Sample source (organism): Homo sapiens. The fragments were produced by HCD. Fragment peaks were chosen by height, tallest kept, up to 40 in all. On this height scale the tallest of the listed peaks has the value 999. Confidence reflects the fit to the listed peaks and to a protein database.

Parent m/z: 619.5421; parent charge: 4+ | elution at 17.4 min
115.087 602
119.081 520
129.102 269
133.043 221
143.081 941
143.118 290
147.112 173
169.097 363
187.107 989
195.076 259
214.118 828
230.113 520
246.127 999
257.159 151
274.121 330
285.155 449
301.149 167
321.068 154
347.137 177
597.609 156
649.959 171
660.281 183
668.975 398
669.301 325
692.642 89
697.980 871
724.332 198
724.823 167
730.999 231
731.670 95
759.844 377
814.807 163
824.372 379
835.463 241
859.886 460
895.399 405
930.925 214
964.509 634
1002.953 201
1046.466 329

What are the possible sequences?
{"AAAAVSGSAAAEAKEC(cam)DRPC(cam)VNGGR": "99%"}

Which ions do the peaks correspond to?
187.11 -> VS internal; 143.08 -> b2; 697.98 -> y20^3; 214.12 -> b3; 115.09 -> a2; 230.11 -> SAA internal; 859.89 -> y15^2; 285.16 -> b4; 895.40 -> y16^2; 668.98 -> y19^3; 824.37 -> y14^2; 759.84 -> y13^2; 169.10 -> VS-H2O internal; 1046.47 -> y20^2; 731.00 -> y21^3; 133.04 -> C(cam) immonium; 930.93 -> y17^2; 1002.95 -> y19^2; 724.33 -> y12^2; 660.28 -> y11^2; 649.96 -> y18^3; 301.15 -> SAAA internal; 257.16 -> a4